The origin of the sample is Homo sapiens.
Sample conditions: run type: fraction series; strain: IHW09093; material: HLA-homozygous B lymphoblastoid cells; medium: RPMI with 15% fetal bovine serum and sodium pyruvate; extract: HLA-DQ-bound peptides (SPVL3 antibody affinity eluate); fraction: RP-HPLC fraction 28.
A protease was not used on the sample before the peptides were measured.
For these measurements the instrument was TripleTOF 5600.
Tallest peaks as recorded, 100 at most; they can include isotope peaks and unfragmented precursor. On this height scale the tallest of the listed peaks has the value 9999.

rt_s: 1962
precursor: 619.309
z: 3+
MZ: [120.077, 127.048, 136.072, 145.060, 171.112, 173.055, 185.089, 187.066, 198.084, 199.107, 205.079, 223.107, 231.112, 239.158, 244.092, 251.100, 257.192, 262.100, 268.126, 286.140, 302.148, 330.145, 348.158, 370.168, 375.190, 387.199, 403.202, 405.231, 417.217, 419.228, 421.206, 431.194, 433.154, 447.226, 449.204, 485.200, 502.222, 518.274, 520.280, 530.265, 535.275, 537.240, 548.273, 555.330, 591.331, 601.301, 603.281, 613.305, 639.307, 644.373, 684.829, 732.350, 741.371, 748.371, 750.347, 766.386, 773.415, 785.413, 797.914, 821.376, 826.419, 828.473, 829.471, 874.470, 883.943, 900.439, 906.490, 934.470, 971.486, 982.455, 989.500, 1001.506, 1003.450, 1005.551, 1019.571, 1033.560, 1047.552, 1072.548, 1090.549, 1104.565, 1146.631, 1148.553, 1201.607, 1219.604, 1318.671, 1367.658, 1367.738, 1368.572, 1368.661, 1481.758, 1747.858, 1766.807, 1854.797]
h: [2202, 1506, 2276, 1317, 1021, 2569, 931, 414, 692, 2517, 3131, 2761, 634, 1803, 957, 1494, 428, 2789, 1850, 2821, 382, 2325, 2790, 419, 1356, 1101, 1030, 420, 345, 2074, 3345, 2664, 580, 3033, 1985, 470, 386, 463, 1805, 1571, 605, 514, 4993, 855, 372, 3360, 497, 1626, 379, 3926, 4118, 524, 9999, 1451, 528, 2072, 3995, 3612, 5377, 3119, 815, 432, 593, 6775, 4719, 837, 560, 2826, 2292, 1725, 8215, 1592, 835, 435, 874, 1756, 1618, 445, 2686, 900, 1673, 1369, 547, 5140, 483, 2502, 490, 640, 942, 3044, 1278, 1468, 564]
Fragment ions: 205.079 = y2, 262.100 = y3, 375.190 = y4, 644.373 = y6, 773.415 = y7, 874.470 = y8, 989.500 = y9, 1090.549 = y10, 199.107 = b2, 286.140 = b3, 449.204 = b4, 548.273 = b5, 766.386 = b7, 982.455 = b9, 684.829 = b12(2+), 1481.758 = b13, 741.371 = b13(2+), 797.914 = b14(2+), 826.419 = b15(2+), 883.943 = b16(2+), 187.066 = y2-H2O, 244.092 = y3-H2O, 971.486 = y9-H2O, 1072.548 = y10-H2O, 1219.604 = y11-H2O, 268.126 = b3-H2O, 431.194 = b4-H2O, 530.265 = b5-H2O, 601.301 = b6-H2O, 748.371 = b7-H2O, 732.350 = b13-H2O(2+), 171.112 = a2, 421.206 = a4, 520.280 = a5, 613.305 = precursor-H2O(3+), 145.060 = int. GD-CO, 173.055 = int. GD, 185.089 = int. PS, 223.107 = int. SY-CO, 251.100 = int. SY, 330.145 = int. PSY-H2O, 348.158 = int. PSY, 387.199 = int. TER, 419.228 = int. VAFT, 447.226 = int. PSYV, 502.222 = int. DTER
Proposed sequence: TPSYVAFTDTERLIGDA (99%)
Modified residues: none; Chemical formula: C82H126N20O29; Explained intensity: 72%; Backbone bonds with an ion: 14 of 16; Stretches of unproven order: T1-P2, A6-F7